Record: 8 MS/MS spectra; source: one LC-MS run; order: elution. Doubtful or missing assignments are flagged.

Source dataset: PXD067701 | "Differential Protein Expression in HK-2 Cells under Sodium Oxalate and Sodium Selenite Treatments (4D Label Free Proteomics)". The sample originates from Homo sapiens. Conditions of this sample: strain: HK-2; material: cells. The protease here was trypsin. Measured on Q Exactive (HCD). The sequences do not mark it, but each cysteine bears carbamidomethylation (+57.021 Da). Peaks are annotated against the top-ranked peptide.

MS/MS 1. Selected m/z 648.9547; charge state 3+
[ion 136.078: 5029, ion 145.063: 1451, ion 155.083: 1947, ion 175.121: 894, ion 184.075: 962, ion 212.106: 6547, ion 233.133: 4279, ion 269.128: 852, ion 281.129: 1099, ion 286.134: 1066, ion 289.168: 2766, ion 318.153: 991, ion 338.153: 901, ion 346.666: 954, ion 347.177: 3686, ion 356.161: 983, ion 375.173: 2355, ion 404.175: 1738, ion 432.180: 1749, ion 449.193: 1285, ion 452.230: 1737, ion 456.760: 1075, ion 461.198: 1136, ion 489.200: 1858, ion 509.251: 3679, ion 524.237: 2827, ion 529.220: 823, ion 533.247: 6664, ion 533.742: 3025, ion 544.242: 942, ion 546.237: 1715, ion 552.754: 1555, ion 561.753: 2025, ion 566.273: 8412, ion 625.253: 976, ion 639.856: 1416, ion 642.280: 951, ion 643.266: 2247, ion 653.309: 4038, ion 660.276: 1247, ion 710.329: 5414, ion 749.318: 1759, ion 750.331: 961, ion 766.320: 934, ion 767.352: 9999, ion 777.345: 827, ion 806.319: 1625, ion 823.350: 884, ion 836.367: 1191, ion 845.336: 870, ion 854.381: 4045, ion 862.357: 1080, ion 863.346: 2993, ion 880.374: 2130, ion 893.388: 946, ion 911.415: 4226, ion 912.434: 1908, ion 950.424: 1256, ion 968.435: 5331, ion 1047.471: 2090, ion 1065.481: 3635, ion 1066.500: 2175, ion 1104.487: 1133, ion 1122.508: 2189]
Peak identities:
y1 +R	175.121
y3 +GG	289.168
y4 +Y	452.230
y5 +G	509.251
y6 +G	566.273
y7 +S	653.309
y8 +G	710.329
y9 +G	767.352
y10 +S	854.381
y11 +G	911.415
y12 +G	968.435
y13 +P	1065.481
y13++	533.247
y14 +G	1122.508
y14++	561.753
b3 +GGP	212.106
b4 +Y	375.173
b7 +GGG	546.237
b8 +N	660.276
b9 +Y	823.350
b10 +G	880.374
y7-H2O++	318.153
y8-H2O++	346.666
y9-NH3	750.331
y10-H2O	836.367
y11-H2O	893.388
y12-H2O	950.424
y13-H2O	1047.471
y13-H2O++	524.237
y14-H2O	1104.487
y14-H2O++	552.754
y19-NH3++	777.345
b8-H2O	642.280
b9-NH3	806.319
b10-H2O	862.357
b10-NH3	863.346
a4	347.177
p-NH3+++	643.266
internal GS	145.063
internal GP	155.083
internal GPGG	269.128
internal PGGSG	356.161
immonium Y	136.078
Sequences that fit:
1. GGPYGGGNYGPGGSGGSGGYGGR, probability 99%

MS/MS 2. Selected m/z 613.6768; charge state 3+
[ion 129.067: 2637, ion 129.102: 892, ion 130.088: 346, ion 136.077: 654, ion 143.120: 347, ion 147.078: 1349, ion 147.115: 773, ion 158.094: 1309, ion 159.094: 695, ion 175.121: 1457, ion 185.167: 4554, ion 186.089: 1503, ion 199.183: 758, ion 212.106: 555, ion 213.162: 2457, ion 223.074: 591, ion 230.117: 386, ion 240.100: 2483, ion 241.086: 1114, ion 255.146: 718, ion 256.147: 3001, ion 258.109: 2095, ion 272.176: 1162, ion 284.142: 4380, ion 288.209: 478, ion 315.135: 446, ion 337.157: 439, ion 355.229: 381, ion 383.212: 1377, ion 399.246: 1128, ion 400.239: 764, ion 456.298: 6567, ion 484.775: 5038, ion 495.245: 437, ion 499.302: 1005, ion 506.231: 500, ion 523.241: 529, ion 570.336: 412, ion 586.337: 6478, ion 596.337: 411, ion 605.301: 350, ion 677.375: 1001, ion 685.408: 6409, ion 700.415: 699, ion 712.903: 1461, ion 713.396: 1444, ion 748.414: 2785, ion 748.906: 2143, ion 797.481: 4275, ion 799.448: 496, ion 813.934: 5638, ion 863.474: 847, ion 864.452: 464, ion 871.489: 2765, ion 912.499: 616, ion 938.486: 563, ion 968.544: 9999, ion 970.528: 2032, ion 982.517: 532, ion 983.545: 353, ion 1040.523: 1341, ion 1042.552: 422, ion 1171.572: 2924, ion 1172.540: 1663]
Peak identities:
y1 +R	175.121
y2 +L	288.209
y4 +PA	456.298
y12++	677.375
y14++ +AA	748.414
y15++ +M	813.934
y16++ +V	863.474
b2 +IV	213.162
y1-NH3	158.094
a2	185.167
Sequences that fit:
1. IVMAATNRPNSIDPALR, probability 90%

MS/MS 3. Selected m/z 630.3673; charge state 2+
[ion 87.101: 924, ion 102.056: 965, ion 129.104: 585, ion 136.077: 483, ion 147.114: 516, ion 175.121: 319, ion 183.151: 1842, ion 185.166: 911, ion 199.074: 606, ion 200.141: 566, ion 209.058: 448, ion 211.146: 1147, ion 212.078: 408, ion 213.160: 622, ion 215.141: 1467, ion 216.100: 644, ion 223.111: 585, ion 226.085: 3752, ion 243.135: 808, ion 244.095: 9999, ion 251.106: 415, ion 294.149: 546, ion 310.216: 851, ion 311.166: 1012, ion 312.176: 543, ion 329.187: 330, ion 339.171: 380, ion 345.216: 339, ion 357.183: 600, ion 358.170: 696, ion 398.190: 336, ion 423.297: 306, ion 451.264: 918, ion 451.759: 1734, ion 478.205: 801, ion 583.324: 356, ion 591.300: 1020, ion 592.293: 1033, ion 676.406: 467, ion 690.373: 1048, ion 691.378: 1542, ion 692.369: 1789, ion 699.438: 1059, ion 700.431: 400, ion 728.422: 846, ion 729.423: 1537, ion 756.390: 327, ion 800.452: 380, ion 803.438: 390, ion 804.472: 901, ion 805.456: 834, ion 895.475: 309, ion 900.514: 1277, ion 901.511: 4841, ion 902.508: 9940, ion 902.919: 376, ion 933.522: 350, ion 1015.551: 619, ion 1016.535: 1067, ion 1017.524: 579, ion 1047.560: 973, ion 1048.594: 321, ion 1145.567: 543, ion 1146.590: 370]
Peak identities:
y1 +R	175.121
y5	676.406
y6 +Q	804.472
y7 +E	933.522
y8 +N	1047.560
b2 +IV	213.160
a2	185.166
immonium E	102.056
Sequences that fit:
1. IVNEQFLLQR, probability 60%

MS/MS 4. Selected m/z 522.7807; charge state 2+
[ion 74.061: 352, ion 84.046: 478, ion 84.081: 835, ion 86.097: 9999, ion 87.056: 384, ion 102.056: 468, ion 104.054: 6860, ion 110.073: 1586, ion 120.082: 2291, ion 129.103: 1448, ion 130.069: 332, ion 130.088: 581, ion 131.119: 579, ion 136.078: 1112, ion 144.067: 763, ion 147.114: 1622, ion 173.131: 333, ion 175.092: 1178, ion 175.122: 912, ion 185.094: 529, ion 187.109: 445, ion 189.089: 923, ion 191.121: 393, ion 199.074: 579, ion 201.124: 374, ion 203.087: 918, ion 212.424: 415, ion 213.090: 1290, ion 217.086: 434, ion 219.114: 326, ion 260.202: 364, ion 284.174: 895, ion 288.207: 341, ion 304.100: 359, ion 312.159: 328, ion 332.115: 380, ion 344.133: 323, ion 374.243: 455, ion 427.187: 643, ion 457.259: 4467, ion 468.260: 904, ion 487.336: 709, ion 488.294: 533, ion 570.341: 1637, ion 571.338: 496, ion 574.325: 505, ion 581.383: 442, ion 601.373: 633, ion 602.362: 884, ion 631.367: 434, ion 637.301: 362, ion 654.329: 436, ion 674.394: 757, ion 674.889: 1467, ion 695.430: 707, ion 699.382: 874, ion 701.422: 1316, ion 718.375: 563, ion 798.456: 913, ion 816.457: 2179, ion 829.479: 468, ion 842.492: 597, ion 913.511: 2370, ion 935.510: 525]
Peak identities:
y1 +K	147.114
y2 +L	260.202
y3 +N	374.243
y4 +L	487.336
y5 +D	602.362
y6 +V	701.422
y7 +D	816.457
y8 +P	913.511
y8++	457.259
b3 +MPD	344.133
y1-H2O	129.103
y1-NH3	130.088
y7-H2O	798.456
internal PD-CO	185.094
internal PD	213.090
internal PDV	312.159
internal PDVD	427.187
immonium K-NH3	84.081
immonium L/I	86.097
immonium N	87.056
immonium M	104.054
Sequences that fit:
1. MPDVDLNLK, probability 99%

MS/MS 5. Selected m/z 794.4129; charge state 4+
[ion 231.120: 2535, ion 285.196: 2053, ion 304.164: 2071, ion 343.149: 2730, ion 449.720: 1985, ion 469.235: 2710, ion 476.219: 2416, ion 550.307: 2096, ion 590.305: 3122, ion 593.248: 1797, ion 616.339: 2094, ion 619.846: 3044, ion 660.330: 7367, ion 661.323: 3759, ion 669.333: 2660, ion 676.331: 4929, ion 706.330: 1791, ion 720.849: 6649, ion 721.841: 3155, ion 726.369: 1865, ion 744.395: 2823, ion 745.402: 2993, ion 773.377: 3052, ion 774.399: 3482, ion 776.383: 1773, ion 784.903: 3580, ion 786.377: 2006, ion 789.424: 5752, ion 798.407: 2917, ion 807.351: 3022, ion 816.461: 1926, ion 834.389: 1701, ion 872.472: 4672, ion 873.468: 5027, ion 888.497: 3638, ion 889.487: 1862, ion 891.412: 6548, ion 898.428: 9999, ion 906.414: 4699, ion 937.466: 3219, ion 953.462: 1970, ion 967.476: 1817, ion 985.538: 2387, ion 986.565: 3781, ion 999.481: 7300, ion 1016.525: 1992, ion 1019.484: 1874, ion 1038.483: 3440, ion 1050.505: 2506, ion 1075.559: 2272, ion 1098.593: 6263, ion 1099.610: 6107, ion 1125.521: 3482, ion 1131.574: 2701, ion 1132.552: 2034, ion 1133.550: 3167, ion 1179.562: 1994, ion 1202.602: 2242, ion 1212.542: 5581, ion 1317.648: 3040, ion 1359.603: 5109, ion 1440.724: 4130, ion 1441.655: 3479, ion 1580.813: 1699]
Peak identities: nothing assigned
Sequences that fit: no confident match

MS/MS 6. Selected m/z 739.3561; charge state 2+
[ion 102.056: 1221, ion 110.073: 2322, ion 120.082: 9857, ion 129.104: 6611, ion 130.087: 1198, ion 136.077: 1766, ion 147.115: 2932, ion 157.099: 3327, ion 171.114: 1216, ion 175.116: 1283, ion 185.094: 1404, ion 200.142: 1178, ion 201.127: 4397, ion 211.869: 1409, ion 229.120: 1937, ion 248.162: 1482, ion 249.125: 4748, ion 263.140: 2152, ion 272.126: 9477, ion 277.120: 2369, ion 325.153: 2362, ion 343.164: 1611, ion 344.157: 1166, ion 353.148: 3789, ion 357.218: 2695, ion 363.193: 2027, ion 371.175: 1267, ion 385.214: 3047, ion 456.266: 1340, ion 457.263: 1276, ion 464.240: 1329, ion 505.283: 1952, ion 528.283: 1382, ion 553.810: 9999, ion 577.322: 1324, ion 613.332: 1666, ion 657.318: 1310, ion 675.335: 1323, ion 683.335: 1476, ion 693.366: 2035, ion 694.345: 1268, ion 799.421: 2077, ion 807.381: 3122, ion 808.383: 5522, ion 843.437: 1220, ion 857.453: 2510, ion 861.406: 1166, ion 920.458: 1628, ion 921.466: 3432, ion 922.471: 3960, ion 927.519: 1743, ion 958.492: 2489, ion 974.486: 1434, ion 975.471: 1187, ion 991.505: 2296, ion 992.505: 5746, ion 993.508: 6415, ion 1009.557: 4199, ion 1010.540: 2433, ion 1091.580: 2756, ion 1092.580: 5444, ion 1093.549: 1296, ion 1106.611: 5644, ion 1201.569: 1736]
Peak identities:
y1 +K	147.115
y4 +FFS	528.283
y5 +E	657.318
y7 +SL	857.453
y8 +T	958.492
y10 +DQ	1201.569
b2 +FE	277.120
y1-H2O	129.104
y1-NH3	130.087
a2	249.125
immonium E	102.056
immonium F	120.082
Sequences that fit:
1. FEDQTSLEFFSK, probability 85%

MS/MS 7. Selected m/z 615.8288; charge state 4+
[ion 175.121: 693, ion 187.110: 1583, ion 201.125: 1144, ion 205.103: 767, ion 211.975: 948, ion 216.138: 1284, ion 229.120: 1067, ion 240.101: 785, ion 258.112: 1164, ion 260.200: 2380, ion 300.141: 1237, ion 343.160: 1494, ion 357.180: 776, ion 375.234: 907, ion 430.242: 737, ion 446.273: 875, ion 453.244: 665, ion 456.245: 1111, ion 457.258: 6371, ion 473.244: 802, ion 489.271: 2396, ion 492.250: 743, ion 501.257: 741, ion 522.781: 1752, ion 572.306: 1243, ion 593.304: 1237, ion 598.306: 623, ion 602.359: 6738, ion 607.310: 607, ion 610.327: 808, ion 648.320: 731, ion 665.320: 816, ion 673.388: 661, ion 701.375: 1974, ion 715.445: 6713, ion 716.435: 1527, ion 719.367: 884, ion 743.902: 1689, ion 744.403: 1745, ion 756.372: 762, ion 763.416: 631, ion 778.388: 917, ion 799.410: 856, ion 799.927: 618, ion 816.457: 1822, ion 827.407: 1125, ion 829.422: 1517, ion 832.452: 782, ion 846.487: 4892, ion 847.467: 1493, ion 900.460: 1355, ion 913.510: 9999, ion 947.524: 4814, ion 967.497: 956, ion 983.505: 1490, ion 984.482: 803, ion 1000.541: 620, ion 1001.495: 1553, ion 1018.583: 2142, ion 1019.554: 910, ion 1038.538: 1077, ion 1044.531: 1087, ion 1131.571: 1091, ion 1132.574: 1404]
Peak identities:
y2 +LK	260.200
y5 +DLN	602.359
y7 +DV	816.457
y8 +P	913.510
y8++	457.258
y9++ +M	522.781
Sequences that fit:
1. MPEM[Oxidation]HFKAPKISMPDVDLNLK picked at isotope +3, probability 40%
2. M[Oxidation]PEMHFKAPKISMPDVDLNLK picked at isotope +3, probability 35%

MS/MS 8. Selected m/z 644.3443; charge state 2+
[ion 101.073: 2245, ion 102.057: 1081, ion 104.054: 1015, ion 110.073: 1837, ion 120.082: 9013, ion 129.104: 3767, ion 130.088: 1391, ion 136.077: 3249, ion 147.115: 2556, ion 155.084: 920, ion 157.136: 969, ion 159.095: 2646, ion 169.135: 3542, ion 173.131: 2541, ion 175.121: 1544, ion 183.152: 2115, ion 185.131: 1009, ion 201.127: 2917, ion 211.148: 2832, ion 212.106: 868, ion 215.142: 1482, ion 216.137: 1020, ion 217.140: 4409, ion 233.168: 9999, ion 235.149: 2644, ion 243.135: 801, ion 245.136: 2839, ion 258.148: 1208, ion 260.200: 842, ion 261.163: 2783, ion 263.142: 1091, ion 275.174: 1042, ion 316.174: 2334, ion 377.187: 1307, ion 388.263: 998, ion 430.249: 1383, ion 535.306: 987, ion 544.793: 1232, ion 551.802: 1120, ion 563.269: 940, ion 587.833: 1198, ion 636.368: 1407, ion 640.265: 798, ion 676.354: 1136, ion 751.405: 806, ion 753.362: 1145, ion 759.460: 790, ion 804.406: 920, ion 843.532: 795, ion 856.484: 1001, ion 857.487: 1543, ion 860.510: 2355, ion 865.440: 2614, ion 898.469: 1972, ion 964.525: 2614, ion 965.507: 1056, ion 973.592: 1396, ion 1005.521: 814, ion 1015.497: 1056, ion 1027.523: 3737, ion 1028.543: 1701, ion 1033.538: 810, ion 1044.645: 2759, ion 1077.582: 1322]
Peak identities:
y1 +K	147.115
y2 +Q	275.174
y3 +I	388.263
y5 +TF	636.368
y6 +D	751.405
y7 +F	898.469
y8 +E	1027.523
b2 +FI	261.163
b6	753.362
y1-H2O	129.104
y1-NH3	130.088
y2-NH3	258.148
a2	233.168
immonium Q	101.073
immonium E	102.057
immonium F	120.082
Sequences that fit:
1. FIEFDTFIQK, probability 99%